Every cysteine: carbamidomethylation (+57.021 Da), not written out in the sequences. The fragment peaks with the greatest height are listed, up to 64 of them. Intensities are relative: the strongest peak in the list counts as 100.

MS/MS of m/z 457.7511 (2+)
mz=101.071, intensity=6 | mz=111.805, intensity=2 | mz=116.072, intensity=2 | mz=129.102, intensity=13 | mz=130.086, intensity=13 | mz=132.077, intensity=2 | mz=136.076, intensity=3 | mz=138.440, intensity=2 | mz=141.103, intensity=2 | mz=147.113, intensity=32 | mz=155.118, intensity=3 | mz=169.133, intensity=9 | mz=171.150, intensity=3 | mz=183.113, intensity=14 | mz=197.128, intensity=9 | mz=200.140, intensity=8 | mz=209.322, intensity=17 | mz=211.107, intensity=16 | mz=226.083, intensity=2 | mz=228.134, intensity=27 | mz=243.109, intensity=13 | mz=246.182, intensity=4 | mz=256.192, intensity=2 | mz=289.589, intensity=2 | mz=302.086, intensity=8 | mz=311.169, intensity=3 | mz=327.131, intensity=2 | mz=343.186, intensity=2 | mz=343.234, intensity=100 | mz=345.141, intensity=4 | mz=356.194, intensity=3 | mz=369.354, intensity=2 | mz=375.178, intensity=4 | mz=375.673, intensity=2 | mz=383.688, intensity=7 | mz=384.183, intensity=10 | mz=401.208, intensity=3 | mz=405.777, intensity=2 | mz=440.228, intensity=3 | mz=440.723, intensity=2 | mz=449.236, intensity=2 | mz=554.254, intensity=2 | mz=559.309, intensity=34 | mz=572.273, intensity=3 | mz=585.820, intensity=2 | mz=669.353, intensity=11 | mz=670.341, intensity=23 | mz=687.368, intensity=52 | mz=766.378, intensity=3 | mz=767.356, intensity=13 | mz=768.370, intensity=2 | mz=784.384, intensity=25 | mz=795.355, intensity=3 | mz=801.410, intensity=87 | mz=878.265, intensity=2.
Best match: INQTDPVK, 99%
Molecular formula: C39H67N11O14; Calculated mass: 913.4869 Da; Error: +0.8 ppm; Bonds covered: 6 of 7; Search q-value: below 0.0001; Protein: Aminopeptidase (BSQ49_02195, A0A3Q8CCB8); Residues: 181-188; Species: Liquorilactobacillus hordei; Measured neutral mass: 913.488 Da; Order not fixed by the main ion series: T4-D5
Assignments:
mz=101.071, intensity=6, id=imm. Q | mz=111.805, intensity=2, id=? | mz=116.072, intensity=2, id=? | mz=129.102, intensity=13, id=y1-H2O | mz=130.086, intensity=13, id=y1-NH3 | mz=132.077, intensity=2, id=? | mz=136.076, intensity=3, id=? | mz=138.440, intensity=2, id=? | mz=141.103, intensity=2, id=? | mz=147.113, intensity=32, id=y1 | mz=155.118, intensity=3, id=? | mz=169.133, intensity=9, id=internal PV-CO | mz=171.150, intensity=3, id=? | mz=183.113, intensity=14, id=? | mz=197.128, intensity=9, id=internal PV | mz=200.140, intensity=8, id=a2 | mz=209.322, intensity=17, id=? | mz=211.107, intensity=16, id=b2-NH3 | mz=226.083, intensity=2, id=? | mz=228.134, intensity=27, id=b2 | mz=243.109, intensity=13, id=internal NQ | mz=246.182, intensity=4, id=y2 | mz=256.192, intensity=2, id=? | mz=289.589, intensity=2, id=? | mz=302.086, intensity=8, id=? | mz=311.169, intensity=3, id=? | mz=327.131, intensity=2, id=internal QTD-H2O | mz=343.186, intensity=2, id=? | mz=343.234, intensity=100, id=y3 | mz=345.141, intensity=4, id=internal QTD | mz=356.194, intensity=3, id=b3 | mz=369.354, intensity=2, id=? | mz=375.178, intensity=4, id=? | mz=375.673, intensity=2, id=? | mz=383.688, intensity=7, id=? | mz=384.183, intensity=10, id=? | mz=401.208, intensity=3, id=y7++ | mz=405.777, intensity=2, id=? | mz=440.228, intensity=3, id=? | mz=440.723, intensity=2, id=? | mz=449.236, intensity=2, id=parent-NH3++ | mz=554.254, intensity=2, id=b5-H2O | mz=559.309, intensity=34, id=y5 | mz=572.273, intensity=3, id=b5 | mz=585.820, intensity=2, id=? | mz=669.353, intensity=11, id=y6-H2O | mz=670.341, intensity=23, id=y6-NH3 | mz=687.368, intensity=52, id=y6 | mz=766.378, intensity=3, id=? | mz=767.356, intensity=13, id=? | mz=768.370, intensity=2, id=? | mz=784.384, intensity=25, id=y7-NH3 | mz=795.355, intensity=3, id=? | mz=801.410, intensity=87, id=y7 | mz=878.265, intensity=2, id=?.

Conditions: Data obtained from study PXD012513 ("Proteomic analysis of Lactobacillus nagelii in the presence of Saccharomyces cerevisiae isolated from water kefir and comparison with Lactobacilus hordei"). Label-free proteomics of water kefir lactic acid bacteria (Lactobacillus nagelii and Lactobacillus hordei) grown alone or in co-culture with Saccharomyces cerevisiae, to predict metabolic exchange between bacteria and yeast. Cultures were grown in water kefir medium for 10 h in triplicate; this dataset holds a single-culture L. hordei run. The sample: organism: Liquorilactobacillus hordei; strain: TMW 1.1822; material: whole culture cells; treatment: none (single culture); time: 10 hour; medium: water kefir medium. Proteins were cut into peptides with trypsin. The mass spectrometer used was Q Exactive HF, with HCD as the fragmentation method.